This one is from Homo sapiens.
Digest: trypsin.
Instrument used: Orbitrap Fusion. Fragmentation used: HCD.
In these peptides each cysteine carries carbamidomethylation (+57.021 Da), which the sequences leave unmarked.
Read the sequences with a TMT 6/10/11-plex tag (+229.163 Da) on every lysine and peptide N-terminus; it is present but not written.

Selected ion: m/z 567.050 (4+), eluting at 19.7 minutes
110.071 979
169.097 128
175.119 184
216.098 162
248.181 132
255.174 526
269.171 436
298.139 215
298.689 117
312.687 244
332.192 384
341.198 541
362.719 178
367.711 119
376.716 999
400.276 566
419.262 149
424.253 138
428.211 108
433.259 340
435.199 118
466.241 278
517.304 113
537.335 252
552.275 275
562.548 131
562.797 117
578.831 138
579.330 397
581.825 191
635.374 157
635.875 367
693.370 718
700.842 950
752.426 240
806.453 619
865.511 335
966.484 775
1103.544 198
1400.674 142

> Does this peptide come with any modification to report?
Modifications to report: none.

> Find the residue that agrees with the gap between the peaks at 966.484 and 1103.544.
The gap is 137.060, which matches histidine (H), residue mass 137.059.

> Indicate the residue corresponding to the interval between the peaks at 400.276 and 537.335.
The gap amounts to 137.059; the matching residue is histidine (H) at residue mass 137.059.

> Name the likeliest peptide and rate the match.
LGHSGALPAEHCINIYQR
Estimated confidence: high

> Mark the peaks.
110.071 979 Imm-H
169.097 128 int(PA)
175.119 184 y1+
216.098 162 int(SGA)
248.181 132 unknown
255.174 526 unknown
269.171 436 b3++
298.139 215 int(PAE)
298.689 117 unknown
312.687 244 b4++
332.192 384 b5-H2O++
341.198 541 b5++
362.719 178 unknown
367.711 119 b6-H2O++
376.716 999 b6++
400.276 566 b2+
419.262 149 unknown
424.253 138 b7-H2O++
428.211 108 unknown
433.259 340 b7++
435.199 118 int(PAEH)
466.241 278 y3+
517.304 113 b9++
537.335 252 b3+
552.275 275 y8++
562.548 131 prec-H2O++++
562.797 117 prec-NH3++++
578.831 138 unknown
579.330 397 y4+
581.825 191 b10++
635.374 157 unknown
635.875 367 unknown
693.370 718 y5+
700.842 950 y11++
752.426 240 b6+
806.453 619 y6+
865.511 335 b7+
966.484 775 y7+
1103.544 198 y8+
1400.674 142 y11+